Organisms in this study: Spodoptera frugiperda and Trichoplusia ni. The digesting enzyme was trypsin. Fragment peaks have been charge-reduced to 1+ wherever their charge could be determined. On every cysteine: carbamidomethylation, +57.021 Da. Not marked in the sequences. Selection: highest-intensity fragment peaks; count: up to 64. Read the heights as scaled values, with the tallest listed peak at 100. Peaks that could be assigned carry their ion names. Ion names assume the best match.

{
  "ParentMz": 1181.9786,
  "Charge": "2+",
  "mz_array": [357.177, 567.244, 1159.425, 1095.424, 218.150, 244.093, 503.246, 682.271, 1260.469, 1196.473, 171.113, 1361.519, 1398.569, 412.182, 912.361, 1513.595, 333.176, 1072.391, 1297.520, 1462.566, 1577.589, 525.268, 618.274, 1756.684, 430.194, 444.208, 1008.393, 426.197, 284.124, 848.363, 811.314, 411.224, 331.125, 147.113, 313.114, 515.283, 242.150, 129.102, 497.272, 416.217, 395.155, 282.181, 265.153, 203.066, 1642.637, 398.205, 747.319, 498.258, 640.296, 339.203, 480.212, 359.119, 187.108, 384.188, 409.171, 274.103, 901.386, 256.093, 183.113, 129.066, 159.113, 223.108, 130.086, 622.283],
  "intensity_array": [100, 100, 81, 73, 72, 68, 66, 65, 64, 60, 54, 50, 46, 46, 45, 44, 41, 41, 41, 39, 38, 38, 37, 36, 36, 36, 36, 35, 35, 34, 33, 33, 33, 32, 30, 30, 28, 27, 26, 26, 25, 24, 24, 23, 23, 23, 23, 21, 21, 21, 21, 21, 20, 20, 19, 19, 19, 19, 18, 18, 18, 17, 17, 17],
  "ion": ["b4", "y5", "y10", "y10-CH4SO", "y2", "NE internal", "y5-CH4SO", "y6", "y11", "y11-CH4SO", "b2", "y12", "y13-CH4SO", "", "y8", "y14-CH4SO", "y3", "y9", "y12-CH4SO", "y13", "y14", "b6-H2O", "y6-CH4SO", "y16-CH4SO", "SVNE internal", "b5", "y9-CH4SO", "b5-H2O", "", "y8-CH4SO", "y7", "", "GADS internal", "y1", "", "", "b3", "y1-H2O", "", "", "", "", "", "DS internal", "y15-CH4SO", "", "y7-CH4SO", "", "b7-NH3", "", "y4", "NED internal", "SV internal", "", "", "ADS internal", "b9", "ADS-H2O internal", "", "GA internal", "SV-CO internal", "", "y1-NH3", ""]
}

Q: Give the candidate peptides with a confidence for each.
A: LGADSVNEDTTTSCTEDSM(ox)DAK
Est. probability: 0.99

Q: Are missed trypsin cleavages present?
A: Zero missed sites.

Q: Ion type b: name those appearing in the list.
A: b2, b3, b4, b5 and b9.